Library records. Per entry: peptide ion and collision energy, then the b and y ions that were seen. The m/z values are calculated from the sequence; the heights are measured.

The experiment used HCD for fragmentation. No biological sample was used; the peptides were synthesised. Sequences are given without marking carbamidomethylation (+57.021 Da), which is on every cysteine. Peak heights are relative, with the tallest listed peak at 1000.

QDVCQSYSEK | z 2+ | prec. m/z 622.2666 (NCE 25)
147.113|270 y1
244.093|420 b2
276.155|205 y2
343.161|388 b3
363.187|654 y3
451.190|579 y7 2+
500.724|219 y8 2+
503.192|133 b4
526.251|335 y4
631.250|26 b5
718.282|30 b6
741.341|569 y6
901.372|1000 y7
1000.440|550 y8
1097.420|63 b9
1115.467|216 y9

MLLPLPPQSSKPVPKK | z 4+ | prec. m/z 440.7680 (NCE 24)
147.113|60 y1
245.132|171 b2
284.694|20 y5 2+
358.216|156 b3
365.889|11 y10 3+
372.261|59 y3
398.240|425 y11 3+
435.774|35 y8 2+
455.269|264 b4
468.285|231 y13 3+
499.803|41 y9 2+
505.980|91 y14 3+
548.330|860 y10 2+
568.353|255 b5
596.856|1000 y11 2+
653.398|46 y12 2+
701.924|46 y13 2+
870.541|26 y8

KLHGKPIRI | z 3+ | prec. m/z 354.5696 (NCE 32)
242.186|28 b2
249.674|242 y4 2+
282.684|24 b5 2+
288.203|187 y2
379.245|22 b3
401.287|275 y3
410.761|338 y7 2+
436.267|101 b4
467.303|76 y8 2+
498.340|1000 y4
626.435|52 y5
683.456|443 y6
820.515|25 y7

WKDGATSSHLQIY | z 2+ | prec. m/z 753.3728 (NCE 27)
182.081|77 y1
295.165|175 y2
315.182|225 b2
423.224|68 y3
424.219|17 y7 2+
430.208|132 b3
485.723|43 b9 2+
487.230|7 b4
536.308|21 y4
542.265|107 b10 2+
558.267|60 b5
606.294|1000 b11 2+
659.315|50 b6
660.333|125 y12 2+
662.836|988 b12 2+
673.367|55 y5
746.347|26 b7
760.399|39 y6
833.379|21 b8
847.431|56 y7
948.479|112 y8
970.438|73 b9
1019.516|27 y9
1076.537|107 y10
1083.522|172 b10
1191.564|371 y11
1211.580|110 b11
1319.659|21 y12

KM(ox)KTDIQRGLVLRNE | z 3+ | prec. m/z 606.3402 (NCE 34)
148.060|210 y1
262.103|36 y2
276.138|113 b2
404.233|16 b3
418.204|27 y3
478.785|37 y8 2+
509.279|15 b8 2+
531.289|65 y4
542.815|52 y9 2+
599.357|636 y10 2+
620.307|41 b5
630.357|45 y5
643.866|25 b11 2+
656.870|193 y11 2+
700.408|16 b12 2+
707.394|581 y12 2+
743.441|27 y6
771.442|1000 y13 2+
800.462|155 y7
844.959|207 y14 2+

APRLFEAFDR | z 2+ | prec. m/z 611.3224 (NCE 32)
169.097|49 b2
175.119|1000 y1
290.146|36 y2
325.198|124 b3
357.700|22 b6 2+
393.219|18 b7 2+
437.214|32 y3
438.282|17 b4
508.251|287 y4
524.267|16 b9 2+
527.277|146 y8 2+
575.804|97 y9 2+
585.351|47 b5
637.294|86 y5
714.393|274 b6
784.362|176 y6
785.430|144 b7
897.446|270 y7
932.499|97 b8
1047.526|579 b9

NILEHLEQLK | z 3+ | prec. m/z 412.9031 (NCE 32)
147.113|307 y1
228.134|69 b2
260.197|161 y2
315.695|28 y5 2+
341.218|6 b3
384.224|1000 y6 2+
388.255|119 y3
448.745|296 y7 2+
505.287|385 y8 2+
517.298|330 y4
561.830|21 y9 2+
630.382|450 y5
767.441|207 y6
896.484|55 y7
1009.568|7 y8

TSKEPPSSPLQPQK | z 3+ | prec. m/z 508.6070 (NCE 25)
147.113|47 y1
189.087|66 b2
272.142|40 b5 2+
275.171|6 y2
317.182|22 b3
320.669|103 b6 2+
355.713|1000 y6 2+
364.185|86 b7 2+
372.224|343 y3
399.229|186 y7 2+
407.701|119 b8 2+
446.225|94 b4
456.227|34 b9 2+
491.272|37 y9 2+
500.283|95 y4
512.769|44 b10 2+
539.798|93 y10 2+
543.277|169 b5
576.798|46 b11 2+
604.320|9 y11 2+
613.367|161 y5
668.367|65 y12 2+
689.354|9 b13 2+
710.420|794 y6
711.883|44 y13 2+
727.362|136 b7
797.452|145 y7
814.394|322 b8
884.484|111 y8
981.536|10 y9
1024.531|11 b10
1078.589|8 y10
1152.589|10 b11

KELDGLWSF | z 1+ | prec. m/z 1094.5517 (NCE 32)
258.145|165 b2
371.229|441 b3
439.198|108 y3
486.256|622 b4
543.277|281 b5
656.361|1000 b6
842.441|590 b7
929.473|355 b8

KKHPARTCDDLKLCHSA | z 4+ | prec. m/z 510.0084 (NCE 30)
129.102|572 b2 2+
177.087|299 y2
257.197|152 b2
358.181|95 y6 2+
414.723|833 y7 2+
547.780|93 b9 2+
548.592|163 y14 3+
587.261|172 y5
594.279|740 y15 3+
605.293|1000 b10 2+
620.982|279 b15 3+
636.977|172 y16 3+
661.835|118 b11 2+
822.385|278 y14 2+

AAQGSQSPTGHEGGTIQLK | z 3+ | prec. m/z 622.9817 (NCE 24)
143.081|135 b2
147.113|13 y1
260.197|12 y2
271.140|110 b3
328.162|39 b4
388.255|10 y3
415.194|20 b5
491.769|9 y9 2+
501.340|5 y4
511.736|2 b11 2+
520.280|21 y10 2+
543.252|13 b6
570.804|17 y11 2+
602.387|2 y5
619.330|259 y12 2+
630.284|12 b7
659.409|6 y6
662.846|250 y13 2+
716.430|29 y7
726.876|85 y14 2+
770.392|195 y15 2+
798.902|1000 y16 2+
804.374|2 b17 2+
828.385|2 b9
845.473|18 y8
862.932|163 y17 2+
898.450|9 y18 2+
982.532|4 y9
1039.553|4 y10
1237.654|13 y12
1324.686|4 y13

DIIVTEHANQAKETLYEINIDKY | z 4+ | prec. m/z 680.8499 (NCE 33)
182.081|584 y1
229.118|1000 b2
310.176|434 y2
342.202|350 b3
383.211|37 y6 2+
425.203|381 y3
441.271|62 b4
529.264|27 y8 2+
538.287|180 y4
542.318|20 b5
596.801|26 b11 2+
652.330|490 y5
684.013|55 y17 3+
725.370|55 b13 2+
760.710|49 y19 3+
764.898|34 y12 2+
765.414|243 y6
775.894|57 b14 2+
793.732|93 y20 3+
800.417|58 y13 2+
804.408|41 b21 3+
808.420|85 b7
831.427|147 y21 3+
832.436|80 b15 2+
864.446|130 y14 2+
894.457|145 y7
921.468|77 y15 2+
956.986|42 y16 2+
978.489|60 b17 2+
1025.516|56 y17 2+
1057.520|97 y8
1092.053|41 b19 2+
1121.559|39 b10
1140.561|48 y19 2+
1192.596|63 b11
1271.652|35 y10

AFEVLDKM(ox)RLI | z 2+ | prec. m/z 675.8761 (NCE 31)
132.102|11 y1
219.113|783 b2
245.186|14 y2
338.712|21 y5 2+
348.155|1000 b3
396.226|47 y6 2+
401.287|94 y3
447.224|350 b4
452.768|143 y7 2+
502.302|374 y8 2+
548.323|145 y4
553.787|282 b9 2+
560.308|86 b5
566.823|366 y9 2+
610.329|230 b10 2+
640.358|247 y10 2+
675.335|39 b6
791.444|554 y6
904.528|558 y7
950.465|24 b8
1003.597|225 y8
1132.639|190 y9

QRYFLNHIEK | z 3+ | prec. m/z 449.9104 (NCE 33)
147.113|454 y1
224.619|30 b3 2+
263.653|228 y4 2+
276.155|216 y2
285.167|292 b2
298.153|29 b4 2+
320.674|58 y5 2+
377.216|36 y6 2+
389.239|264 y3
411.716|29 b6 2+
448.230|481 b3
450.751|19 y7 2+
480.246|349 b7 2+
526.298|257 y4
536.788|43 b8 2+
595.299|916 b4
601.309|81 b9 2+
610.333|57 y9 2+
640.341|271 y5
708.383|427 b5
753.425|119 y6
822.426|1000 b6
900.494|13 y7
959.485|170 b7